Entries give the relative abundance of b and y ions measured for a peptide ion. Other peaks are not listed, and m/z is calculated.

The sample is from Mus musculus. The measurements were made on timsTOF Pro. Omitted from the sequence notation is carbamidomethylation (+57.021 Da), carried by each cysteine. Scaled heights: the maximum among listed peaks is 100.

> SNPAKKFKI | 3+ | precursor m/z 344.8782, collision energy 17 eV
367.750	30	y6^2
407.265	26	y3
416.276	100	y7^2
451.266	28	b8^2
473.298	29	y8^2
498.267	18	b5
535.360	28	y4
663.455	45	y5
734.492	17	y6
831.545	15	y7

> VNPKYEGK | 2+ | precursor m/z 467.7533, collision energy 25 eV
333.177	11	y3
496.240	20	y4
602.330	13	b5
624.335	13	y5
721.388	100	y6
731.372	11	b6
788.394	12	b7
835.431	8	y7

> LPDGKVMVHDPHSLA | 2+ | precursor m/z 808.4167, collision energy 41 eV
326.171	46	b3
427.230	18	y4
511.287	67	b5
524.283	100	y5
610.356	65	b6
639.310	34	y6
741.396	16	b7
776.369	31	y7
840.465	32	b8
875.437	43	y8
977.524	15	b9
1006.477	18	y9
1092.551	14	b10

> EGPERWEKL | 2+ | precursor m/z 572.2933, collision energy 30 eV
389.239	21	y3
413.167	14	b4
569.268	33	b5
575.319	13	y4
731.420	30	y5
755.347	46	b6
860.462	33	y6
884.390	100	b7
957.515	32	y7
1012.485	27	b8
1014.537	18	y8

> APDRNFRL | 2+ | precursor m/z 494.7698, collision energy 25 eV
435.271	47	y3
440.225	19	b4
549.314	100	y4
554.268	44	b5
701.337	32	b6
705.415	13	y5
820.442	39	y6
857.438	28	b7
917.495	8	y7

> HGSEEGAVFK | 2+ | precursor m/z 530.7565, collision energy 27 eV
393.250	80	y3
411.162	61	b4
521.308	47	y5
597.226	53	b6
650.351	57	y6
668.263	83	b7
767.332	16	b8
779.393	93	y7
866.425	44	y8
914.400	100	b9
923.447	87	y9

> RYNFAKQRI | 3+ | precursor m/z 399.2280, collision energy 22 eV
320.172	54	b2
390.711	76	b6^2
416.262	63	y3
434.215	100	b3
520.288	55	y8^2
544.357	70	y4
581.283	32	b4
615.394	64	y5
652.320	93	b5
762.462	50	y6

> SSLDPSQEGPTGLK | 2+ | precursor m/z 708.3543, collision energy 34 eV
403.182	89	b4
572.340	100	y6
715.326	58	b7
844.368	53	b8
901.390	78	b9
916.473	75	y9
1013.526	72	y10

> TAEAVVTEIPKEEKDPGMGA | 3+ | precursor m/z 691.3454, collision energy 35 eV
302.135	88	b3
373.172	36	b4
432.191	73	y5
472.240	52	b5
579.777	84	y11^2
636.319	87	y12^2
700.840	61	y13^2
751.364	13	y14^2
800.898	11	y15^2
801.399	100	b8
850.432	38	y16^2
885.951	77	y17^2
933.398	11	y9
950.472	72	y18^2
985.991	45	y19^2
1061.493	29	y10

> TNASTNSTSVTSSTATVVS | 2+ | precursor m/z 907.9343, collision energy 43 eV
304.187	72	y3
374.167	63	b4
405.234	28	y4
475.215	58	b5
589.258	55	b6
664.351	69	y7
676.290	58	b7
751.383	58	y8
777.337	67	b8
852.431	30	y9
864.369	25	b9
963.438	100	b10
1064.485	25	b11

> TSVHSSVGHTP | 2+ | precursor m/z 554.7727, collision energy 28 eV
411.199	100	y4
425.214	89	b4
512.246	68	b5
597.299	60	y6
684.331	60	y7
698.347	63	b7
755.368	65	b8
821.390	56	y8
892.427	46	b9
993.475	57	b10

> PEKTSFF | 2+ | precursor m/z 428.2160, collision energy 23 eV
313.155	40	y2
355.198	44	b3
400.187	21	y3
456.245	13	b4
501.234	21	y4
543.277	64	b5
629.329	100	y5
690.346	35	b6
758.372	58	y6

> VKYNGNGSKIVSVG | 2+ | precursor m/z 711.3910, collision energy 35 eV
361.208	30	y4
391.234	72	b3
602.387	14	y6
676.341	72	b6
860.484	69	y9
917.505	38	y10
948.490	100	b9
1031.548	91	y11
1061.574	41	b10

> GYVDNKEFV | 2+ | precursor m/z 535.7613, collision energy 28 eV
320.160	41	b3
394.197	37	y3
435.187	9	b4
522.292	32	y4
549.230	9	b5
636.335	33	y5
677.325	28	b6
751.362	100	y6
806.368	77	b7
850.430	74	y7
953.436	26	b8